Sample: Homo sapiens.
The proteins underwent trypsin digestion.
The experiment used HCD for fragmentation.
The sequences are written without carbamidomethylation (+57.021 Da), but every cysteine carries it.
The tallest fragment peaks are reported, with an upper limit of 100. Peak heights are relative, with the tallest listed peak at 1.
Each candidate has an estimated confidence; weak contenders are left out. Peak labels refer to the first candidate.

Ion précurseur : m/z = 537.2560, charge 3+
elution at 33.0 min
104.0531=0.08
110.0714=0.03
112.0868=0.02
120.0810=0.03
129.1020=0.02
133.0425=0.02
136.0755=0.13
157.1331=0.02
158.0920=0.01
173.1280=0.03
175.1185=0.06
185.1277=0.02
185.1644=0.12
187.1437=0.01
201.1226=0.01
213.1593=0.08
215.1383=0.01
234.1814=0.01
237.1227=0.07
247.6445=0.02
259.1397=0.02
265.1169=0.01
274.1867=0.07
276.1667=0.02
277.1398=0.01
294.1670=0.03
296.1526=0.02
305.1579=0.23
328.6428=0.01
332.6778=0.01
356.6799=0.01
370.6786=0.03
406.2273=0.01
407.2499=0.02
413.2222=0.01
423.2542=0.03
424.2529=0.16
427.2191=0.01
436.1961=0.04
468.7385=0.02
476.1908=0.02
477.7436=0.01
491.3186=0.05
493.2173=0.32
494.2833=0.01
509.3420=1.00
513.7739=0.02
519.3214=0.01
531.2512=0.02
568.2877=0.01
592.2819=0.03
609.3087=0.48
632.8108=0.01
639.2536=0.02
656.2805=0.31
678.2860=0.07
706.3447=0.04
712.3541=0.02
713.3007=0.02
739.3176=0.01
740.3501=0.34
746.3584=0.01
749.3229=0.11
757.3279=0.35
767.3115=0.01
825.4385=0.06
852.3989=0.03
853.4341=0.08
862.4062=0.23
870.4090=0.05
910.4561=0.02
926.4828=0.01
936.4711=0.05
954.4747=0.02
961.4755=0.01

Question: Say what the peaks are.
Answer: 175.1185 is y1, 276.1667 is y2, 436.1961 is y3, 493.2173 is y4, 656.2805 is y5, 328.6428 is y5++, 757.3279 is y6, 870.4090 is y7, 294.1670 is b2, 407.2499 is b3, 494.2833 is b4, 247.6445 is b4++, 609.3087 is b5, 305.1579 is b5++, 740.3501 is b6, 370.6786 is b6++, 853.4341 is b7, 427.2191 is b7++, 954.4747 is b8, 477.7436 is b8++, 158.0920 is y1-NH3, 259.1397 is y2-NH3, 476.1908 is y4-NH3, 639.2536 is y5-NH3, 739.3176 is y6-H2O, 852.3989 is y7-H2O, 277.1398 is b2-NH3, 592.2819 is b5-NH3, 296.1526 is b5-H2O++, 936.4711 is b8-H2O, 468.7385 is b8-H2O++, 712.3541 is a6, 825.4385 is a7, 926.4828 is a8, 531.2512 is parent-H2O+++, 173.1280 is int. LS-CO, 187.1437 is int. LT-CO, 201.1226 is int. LS, 215.1383 is int. LT, 237.1227 is int. TY-CO, 265.1169 is int. TY, 104.0531 is imm. M, 110.0714 is imm. H, 112.0868 is imm. R-NH3, 133.0425 is imm. C(cam), 136.0755 is imm. Y

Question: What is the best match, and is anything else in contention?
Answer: RHLSDMLTYGCTR
Match confidence: almost certain, 99%

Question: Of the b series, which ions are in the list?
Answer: b2, b3, b4, b5, b6, b7 and b8.